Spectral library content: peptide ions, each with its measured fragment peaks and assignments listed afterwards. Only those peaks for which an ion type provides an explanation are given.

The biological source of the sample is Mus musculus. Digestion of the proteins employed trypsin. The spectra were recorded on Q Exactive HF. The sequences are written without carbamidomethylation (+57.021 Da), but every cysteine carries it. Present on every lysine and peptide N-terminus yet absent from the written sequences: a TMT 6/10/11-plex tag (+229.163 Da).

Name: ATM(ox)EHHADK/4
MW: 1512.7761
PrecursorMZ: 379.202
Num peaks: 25
102.056 5 immonium E
110.072 100 immonium H
181.109 4 internal HA-CO
209.103 6 internal HA
230.171 52 tag ion
249.099 4 internal EH-H2O
267.110 4 internal EH
273.213 13 a1
275.126 5 internal HH
301.208 26 b1
324.131 3 internal HAD
350.204 10 y4^2
374.261 7 a2
376.276 38 y1
384.244 10 b2-H2O
402.256 19 b2
418.733 3 y5^2
485.292 4 b3-CH4SO
491.303 25 y2
544.328 2 y3-H2O
562.340 22 y3
614.336 6 b4-CH4SO
678.334 2 b4
699.399 9 y4
751.393 5 b5-CH4SO
Estimated probability: 99%